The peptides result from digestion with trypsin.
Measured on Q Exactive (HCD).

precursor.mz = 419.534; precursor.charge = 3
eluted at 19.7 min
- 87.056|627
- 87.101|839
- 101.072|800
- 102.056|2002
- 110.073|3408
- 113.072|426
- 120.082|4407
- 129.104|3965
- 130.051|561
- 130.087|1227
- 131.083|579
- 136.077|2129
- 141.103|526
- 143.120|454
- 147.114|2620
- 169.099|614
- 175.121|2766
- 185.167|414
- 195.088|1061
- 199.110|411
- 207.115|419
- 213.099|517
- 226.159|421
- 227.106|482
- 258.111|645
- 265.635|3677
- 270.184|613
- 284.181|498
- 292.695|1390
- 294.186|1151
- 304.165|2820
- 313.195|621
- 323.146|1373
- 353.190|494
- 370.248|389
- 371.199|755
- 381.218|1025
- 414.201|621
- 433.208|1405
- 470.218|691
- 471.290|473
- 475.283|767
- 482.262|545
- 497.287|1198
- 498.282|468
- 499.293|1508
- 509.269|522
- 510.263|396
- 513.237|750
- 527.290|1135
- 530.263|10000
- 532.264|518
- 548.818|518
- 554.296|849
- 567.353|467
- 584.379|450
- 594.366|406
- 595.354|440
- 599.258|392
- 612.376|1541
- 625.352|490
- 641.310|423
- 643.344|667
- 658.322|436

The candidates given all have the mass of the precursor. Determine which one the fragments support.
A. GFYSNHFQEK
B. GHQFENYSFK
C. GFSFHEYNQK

Answer: B
How many b and y ions match? 1 for A, 8 for B and 1 for C.

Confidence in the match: secure, 99%
Fragment assignments: 87.056 imm(N) | 101.072 imm(Q) | 102.056 imm(E) | 110.073 imm(H) | 120.082 imm(F) | 129.104 y1-H2O | 130.087 y1-NH3 | 136.077 imm(Y) | 147.114 y1 | 195.088 b2 | 294.186 y2 | 323.146 b3 | 381.218 y3 | 470.218 b4 | 599.258 b5 | 658.322 y5